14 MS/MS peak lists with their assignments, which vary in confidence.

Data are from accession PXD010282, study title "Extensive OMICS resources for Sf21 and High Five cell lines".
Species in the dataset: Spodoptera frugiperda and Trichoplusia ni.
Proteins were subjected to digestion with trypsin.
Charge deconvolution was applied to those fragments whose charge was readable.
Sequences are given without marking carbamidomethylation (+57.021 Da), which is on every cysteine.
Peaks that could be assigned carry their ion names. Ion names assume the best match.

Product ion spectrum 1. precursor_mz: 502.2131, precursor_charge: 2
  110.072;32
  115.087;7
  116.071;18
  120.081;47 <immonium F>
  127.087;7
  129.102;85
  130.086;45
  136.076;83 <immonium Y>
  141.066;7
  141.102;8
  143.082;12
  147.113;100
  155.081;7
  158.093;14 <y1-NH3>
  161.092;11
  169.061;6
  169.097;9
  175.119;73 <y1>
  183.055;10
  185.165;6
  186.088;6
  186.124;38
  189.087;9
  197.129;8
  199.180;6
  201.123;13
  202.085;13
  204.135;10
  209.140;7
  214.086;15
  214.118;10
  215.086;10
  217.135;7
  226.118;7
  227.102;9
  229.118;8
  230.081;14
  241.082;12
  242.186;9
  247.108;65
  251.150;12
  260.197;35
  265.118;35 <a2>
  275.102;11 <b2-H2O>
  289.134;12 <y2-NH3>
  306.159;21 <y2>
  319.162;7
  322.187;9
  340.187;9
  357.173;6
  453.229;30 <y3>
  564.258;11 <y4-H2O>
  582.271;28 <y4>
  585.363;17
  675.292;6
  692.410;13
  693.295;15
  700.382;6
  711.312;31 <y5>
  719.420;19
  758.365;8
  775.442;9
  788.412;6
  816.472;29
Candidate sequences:
* EYEEFMR | 0.90

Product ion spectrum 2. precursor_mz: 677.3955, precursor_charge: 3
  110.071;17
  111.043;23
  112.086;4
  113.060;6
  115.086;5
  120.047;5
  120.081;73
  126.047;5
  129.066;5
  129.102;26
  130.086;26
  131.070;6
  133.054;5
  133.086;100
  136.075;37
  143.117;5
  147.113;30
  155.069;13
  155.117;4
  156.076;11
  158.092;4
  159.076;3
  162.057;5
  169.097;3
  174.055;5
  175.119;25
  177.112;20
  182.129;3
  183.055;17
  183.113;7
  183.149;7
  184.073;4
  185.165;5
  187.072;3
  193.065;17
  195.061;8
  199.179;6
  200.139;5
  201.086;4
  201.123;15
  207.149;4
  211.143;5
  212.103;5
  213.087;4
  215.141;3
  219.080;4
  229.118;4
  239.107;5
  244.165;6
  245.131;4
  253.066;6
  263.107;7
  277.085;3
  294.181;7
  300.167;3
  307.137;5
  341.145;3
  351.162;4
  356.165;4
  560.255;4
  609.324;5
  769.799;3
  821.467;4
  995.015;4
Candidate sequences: no confident match

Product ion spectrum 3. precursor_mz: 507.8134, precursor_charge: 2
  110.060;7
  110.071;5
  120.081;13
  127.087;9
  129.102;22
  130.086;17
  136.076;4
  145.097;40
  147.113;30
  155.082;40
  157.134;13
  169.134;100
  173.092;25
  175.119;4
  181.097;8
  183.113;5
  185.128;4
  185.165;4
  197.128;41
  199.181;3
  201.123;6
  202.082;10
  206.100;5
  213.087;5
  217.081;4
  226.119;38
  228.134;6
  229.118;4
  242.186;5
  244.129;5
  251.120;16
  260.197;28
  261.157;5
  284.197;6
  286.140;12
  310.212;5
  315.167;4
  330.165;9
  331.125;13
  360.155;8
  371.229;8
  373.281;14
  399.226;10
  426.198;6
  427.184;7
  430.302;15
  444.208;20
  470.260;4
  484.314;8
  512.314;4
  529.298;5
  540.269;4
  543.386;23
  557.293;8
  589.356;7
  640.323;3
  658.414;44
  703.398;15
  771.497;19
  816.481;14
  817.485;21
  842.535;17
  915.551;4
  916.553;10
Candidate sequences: unassigned

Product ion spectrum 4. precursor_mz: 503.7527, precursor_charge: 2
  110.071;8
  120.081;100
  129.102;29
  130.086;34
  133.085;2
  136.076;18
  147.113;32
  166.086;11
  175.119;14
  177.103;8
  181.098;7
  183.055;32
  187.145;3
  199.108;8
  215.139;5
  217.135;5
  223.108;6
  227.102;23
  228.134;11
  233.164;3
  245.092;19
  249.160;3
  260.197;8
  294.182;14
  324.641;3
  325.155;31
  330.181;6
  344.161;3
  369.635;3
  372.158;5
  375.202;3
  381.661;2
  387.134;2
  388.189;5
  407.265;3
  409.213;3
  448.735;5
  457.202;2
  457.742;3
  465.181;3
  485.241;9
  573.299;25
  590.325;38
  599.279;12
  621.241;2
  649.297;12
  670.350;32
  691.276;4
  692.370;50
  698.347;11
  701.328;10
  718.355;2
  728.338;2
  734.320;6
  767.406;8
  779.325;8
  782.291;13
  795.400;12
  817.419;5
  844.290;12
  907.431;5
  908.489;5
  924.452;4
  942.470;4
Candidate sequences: none found

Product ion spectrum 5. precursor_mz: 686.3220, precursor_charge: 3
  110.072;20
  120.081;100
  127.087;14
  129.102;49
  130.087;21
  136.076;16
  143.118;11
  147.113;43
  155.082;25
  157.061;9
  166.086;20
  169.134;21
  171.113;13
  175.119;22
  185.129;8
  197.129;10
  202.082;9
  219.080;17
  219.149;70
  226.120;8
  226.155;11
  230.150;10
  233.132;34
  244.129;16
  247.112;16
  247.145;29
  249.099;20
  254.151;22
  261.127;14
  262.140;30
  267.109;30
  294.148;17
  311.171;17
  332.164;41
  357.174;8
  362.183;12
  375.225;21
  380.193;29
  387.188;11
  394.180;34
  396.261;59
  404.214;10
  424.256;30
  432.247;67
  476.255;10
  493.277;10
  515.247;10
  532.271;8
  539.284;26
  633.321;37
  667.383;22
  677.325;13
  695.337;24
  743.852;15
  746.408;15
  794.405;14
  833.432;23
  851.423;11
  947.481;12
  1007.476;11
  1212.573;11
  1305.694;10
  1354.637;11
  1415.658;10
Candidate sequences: not identified

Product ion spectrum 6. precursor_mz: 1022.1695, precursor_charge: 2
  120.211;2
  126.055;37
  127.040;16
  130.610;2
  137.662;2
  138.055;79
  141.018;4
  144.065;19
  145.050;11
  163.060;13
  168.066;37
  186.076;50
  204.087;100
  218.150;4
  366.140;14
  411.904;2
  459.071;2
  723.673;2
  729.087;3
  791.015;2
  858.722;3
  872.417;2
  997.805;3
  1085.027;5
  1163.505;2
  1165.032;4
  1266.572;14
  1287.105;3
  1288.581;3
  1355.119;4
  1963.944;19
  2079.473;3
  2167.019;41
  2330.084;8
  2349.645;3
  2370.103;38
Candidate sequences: unassigned

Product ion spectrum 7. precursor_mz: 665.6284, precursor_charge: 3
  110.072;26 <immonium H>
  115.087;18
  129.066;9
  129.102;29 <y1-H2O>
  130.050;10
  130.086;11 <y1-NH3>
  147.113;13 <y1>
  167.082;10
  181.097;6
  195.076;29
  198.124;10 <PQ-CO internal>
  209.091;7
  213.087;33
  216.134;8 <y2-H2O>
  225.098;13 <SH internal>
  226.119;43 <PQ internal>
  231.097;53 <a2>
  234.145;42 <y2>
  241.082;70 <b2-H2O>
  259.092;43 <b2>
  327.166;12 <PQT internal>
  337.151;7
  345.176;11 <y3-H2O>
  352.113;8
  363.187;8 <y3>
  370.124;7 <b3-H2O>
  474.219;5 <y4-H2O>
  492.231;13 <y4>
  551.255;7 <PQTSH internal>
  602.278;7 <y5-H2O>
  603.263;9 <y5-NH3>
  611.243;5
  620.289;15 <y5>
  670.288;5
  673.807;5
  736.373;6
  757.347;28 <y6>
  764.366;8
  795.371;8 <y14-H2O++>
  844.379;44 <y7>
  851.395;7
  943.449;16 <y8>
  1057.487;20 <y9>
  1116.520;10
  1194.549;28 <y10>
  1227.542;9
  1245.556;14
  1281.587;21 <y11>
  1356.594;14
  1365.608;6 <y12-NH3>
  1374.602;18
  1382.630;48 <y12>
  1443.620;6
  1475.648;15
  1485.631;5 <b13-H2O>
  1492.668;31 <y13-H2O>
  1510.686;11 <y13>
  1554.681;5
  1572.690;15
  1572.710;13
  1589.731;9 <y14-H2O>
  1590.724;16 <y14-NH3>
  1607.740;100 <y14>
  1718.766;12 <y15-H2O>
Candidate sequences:
* EEEPQTSHNVSHQEESK | 0.99

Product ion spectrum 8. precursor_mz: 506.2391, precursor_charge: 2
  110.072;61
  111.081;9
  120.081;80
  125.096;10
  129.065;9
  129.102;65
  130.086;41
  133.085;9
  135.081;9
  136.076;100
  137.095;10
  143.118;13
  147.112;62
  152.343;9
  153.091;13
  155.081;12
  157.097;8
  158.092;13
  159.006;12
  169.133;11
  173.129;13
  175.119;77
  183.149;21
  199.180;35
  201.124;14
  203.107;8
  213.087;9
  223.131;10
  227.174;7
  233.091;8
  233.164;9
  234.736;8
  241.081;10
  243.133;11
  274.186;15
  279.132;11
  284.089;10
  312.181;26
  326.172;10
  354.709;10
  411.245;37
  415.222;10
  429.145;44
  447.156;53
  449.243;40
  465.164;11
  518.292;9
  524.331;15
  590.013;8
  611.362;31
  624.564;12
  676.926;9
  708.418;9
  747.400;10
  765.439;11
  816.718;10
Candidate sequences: unidentified

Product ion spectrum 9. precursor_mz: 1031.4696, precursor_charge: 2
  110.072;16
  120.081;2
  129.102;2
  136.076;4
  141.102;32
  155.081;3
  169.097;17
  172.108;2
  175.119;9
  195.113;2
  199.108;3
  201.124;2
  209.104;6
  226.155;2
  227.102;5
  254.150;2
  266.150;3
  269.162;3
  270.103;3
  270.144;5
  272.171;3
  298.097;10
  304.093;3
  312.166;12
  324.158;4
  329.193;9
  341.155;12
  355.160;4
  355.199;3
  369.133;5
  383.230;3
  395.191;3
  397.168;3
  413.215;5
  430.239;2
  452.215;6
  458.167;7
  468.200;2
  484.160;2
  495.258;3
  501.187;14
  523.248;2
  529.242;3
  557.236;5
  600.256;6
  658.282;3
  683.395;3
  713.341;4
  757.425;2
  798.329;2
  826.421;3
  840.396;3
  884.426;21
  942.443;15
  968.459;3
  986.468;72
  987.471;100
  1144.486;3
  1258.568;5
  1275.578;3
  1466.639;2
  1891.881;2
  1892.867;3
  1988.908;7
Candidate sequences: no reliable match

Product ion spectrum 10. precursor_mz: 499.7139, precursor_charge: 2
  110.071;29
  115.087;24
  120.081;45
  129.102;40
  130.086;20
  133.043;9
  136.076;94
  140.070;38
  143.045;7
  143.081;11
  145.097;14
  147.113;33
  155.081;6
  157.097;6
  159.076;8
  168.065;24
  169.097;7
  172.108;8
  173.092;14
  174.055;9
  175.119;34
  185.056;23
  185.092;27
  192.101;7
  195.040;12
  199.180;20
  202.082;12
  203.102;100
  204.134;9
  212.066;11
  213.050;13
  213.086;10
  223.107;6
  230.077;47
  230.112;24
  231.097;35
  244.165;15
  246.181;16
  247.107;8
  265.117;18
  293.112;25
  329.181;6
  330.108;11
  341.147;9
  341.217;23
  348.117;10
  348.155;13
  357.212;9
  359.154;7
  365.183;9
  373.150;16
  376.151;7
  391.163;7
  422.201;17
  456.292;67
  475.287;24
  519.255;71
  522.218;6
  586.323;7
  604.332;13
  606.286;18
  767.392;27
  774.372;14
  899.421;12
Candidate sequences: none found

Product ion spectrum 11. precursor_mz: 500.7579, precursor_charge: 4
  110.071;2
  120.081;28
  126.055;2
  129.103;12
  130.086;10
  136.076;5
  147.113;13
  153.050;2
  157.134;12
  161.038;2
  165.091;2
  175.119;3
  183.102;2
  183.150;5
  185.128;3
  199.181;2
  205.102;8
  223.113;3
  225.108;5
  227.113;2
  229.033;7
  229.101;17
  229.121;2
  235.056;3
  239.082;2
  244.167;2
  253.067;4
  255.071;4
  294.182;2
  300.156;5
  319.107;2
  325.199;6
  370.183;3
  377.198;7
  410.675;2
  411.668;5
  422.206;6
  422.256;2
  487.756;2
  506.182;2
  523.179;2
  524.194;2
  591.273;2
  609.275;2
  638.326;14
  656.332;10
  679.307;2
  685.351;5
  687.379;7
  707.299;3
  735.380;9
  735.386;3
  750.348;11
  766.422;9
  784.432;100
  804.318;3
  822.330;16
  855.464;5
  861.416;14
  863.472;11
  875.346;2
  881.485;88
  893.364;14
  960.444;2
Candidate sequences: not identified

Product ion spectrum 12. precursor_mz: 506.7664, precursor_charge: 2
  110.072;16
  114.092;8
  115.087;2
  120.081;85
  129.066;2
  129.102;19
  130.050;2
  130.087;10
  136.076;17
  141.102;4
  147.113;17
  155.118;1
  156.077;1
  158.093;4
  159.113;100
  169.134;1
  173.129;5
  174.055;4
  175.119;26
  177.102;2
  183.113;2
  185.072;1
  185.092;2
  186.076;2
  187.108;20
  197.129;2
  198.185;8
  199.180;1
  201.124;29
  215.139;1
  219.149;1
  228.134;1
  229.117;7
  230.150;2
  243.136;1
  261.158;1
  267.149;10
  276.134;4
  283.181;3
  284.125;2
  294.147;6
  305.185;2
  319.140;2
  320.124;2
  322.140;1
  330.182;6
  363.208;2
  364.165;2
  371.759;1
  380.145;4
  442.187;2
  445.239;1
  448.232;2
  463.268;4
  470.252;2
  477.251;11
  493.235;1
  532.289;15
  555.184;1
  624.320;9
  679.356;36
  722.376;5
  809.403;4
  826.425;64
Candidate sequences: not identified

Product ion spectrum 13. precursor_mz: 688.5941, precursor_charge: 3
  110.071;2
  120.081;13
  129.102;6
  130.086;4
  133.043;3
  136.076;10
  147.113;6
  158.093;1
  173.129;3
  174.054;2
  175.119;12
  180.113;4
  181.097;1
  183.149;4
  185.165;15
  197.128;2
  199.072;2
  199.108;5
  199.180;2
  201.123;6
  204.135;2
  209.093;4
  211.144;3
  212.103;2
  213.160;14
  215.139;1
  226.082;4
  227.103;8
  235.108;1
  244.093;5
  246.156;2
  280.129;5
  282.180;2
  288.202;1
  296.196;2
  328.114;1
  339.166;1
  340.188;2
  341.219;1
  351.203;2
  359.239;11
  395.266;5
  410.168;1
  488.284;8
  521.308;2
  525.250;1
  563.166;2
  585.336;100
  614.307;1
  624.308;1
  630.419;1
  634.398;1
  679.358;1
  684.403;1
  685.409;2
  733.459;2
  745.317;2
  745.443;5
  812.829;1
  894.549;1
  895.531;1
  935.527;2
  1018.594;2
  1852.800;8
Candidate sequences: unknown

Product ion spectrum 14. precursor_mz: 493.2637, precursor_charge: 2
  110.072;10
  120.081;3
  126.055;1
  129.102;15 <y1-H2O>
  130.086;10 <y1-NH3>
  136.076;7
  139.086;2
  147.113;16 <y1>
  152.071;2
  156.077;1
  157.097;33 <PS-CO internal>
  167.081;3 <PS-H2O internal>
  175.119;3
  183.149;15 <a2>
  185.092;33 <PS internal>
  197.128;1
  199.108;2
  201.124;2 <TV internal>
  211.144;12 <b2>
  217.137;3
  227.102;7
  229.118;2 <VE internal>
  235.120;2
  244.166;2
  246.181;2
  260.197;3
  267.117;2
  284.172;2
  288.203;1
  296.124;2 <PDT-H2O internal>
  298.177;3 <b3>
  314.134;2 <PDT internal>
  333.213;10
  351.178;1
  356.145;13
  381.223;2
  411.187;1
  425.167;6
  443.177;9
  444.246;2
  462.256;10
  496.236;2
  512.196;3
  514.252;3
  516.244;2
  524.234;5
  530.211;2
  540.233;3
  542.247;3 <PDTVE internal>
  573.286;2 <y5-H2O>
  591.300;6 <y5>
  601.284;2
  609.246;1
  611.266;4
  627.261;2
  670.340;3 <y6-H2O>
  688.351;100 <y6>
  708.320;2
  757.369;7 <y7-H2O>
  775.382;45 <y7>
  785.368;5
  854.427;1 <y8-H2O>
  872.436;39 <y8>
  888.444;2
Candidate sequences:
* IPSPDTVEK | 0.90